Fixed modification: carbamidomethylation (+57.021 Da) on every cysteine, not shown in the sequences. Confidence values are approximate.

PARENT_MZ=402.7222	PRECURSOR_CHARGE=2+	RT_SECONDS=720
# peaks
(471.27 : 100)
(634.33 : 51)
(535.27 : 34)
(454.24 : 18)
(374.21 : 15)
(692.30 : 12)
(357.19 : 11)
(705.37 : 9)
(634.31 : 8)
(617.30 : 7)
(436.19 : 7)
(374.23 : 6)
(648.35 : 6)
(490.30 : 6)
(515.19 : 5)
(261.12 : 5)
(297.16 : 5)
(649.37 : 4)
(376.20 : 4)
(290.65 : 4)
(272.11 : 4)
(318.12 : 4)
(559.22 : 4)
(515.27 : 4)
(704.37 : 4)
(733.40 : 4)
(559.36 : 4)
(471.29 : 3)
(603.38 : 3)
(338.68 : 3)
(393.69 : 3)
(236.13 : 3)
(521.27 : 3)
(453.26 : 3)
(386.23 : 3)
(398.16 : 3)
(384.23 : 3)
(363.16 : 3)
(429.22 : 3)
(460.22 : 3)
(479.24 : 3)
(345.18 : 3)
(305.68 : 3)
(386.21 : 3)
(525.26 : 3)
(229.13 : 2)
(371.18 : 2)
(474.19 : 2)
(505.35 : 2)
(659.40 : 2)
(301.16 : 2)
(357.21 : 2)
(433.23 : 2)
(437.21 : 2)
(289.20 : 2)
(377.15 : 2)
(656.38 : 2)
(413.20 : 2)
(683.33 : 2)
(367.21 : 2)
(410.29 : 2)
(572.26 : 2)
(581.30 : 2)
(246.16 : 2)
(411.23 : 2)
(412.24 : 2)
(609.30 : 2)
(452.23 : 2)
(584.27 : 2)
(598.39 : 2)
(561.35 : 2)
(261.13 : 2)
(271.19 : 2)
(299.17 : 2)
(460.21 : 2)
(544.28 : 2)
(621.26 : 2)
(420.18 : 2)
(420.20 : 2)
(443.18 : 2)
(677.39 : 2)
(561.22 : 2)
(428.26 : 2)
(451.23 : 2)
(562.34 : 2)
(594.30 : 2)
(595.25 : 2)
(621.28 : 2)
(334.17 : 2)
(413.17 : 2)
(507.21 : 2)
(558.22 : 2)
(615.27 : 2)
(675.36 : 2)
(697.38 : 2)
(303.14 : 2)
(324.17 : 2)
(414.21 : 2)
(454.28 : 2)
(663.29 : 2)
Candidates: {"AVYPQAR": "secure, 99%"}
Modified residues: none; Chemical formula: C36H57N11O10; Calculated mass: 803.4290 Da; Error: +1.1 ppm; Bond coverage: 5 of 6; Protein's organism: Brucella abortus; Precursor neutral mass: 803.430 Da
Matched peaks:
y2-17	229.13
y4(2+)	236.13
y2	246.16
int YP	261.12
int PQA	297.16
b3	334.17
y3-17	357.19
y6(2+)	367.21
y3	374.21
y4-17	454.24
y4	471.27
y5-17	617.30
y5	634.33
y6	733.40

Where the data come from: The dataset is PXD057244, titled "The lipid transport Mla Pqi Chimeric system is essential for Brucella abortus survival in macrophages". Sample from Brucella abortus. Sample conditions: material: cell lysate; extract: Strep-tag affinity pull-down of MpcA (MagStrep XT beads). The proteins had been digested by trypsin. Instrument | timsTOF Pro.